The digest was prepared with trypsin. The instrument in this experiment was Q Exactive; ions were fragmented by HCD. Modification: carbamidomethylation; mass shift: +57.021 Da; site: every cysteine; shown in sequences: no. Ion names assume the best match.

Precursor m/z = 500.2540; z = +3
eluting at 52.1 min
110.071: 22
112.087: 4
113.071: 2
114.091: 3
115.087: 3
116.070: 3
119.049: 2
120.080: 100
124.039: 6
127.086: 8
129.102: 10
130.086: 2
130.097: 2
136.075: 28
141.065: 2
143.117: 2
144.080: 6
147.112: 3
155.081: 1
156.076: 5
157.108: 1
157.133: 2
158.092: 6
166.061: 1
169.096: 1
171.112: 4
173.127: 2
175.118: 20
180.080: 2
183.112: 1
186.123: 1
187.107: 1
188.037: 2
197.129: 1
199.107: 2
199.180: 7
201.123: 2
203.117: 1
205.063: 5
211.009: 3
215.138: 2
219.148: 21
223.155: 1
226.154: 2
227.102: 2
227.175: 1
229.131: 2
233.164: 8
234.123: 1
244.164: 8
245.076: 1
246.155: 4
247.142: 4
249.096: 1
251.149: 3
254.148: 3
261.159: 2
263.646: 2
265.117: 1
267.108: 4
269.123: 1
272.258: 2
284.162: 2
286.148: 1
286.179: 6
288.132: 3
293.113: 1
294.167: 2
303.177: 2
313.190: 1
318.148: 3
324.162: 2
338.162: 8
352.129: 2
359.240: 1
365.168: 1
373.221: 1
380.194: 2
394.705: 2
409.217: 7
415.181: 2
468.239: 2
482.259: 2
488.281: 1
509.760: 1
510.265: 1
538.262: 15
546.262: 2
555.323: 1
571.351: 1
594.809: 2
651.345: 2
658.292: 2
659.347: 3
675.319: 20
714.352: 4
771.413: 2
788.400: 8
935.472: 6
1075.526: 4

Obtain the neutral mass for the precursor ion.
Neutral mass: 1497.740 Da; formula: (m/z − 1.00728) × 3.

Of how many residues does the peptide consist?
Residues: 12.

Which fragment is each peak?
175.118: y1 +R
246.155: y2 +A
409.217: y3 +Y
538.262: y4 +E
675.319: y5 +H
338.162: y5 2+
788.400: y6 +L
394.705: y6 2+
935.472: y7 +F
468.239: y7 2+
247.142: b2 +VF
157.108: y1-H2O
158.092: y1-NH3
658.292: y5-NH3
1075.526: y9-CH4SO
229.131: b2-H2O
219.148: a2
143.117: int LG-CO
171.112: int LG
205.063: int GM[Oxidation]
223.155: int LH-CO
233.164: int FL-CO
249.096: int HE-H2O
251.149: int LH
261.159: int FL
265.117: int EY-CO
267.108: int HE
293.113: int EY
318.148: int LGM[Oxidation]
352.129: int GM[Oxidation]F
380.194: int LHE
110.071: imm H
112.087: imm R-NH3
120.080: imm F
136.075: imm Y

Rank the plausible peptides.
VFLGM[Oxidation]FLHEYAR
Probability correct: 99%
Alternatives: none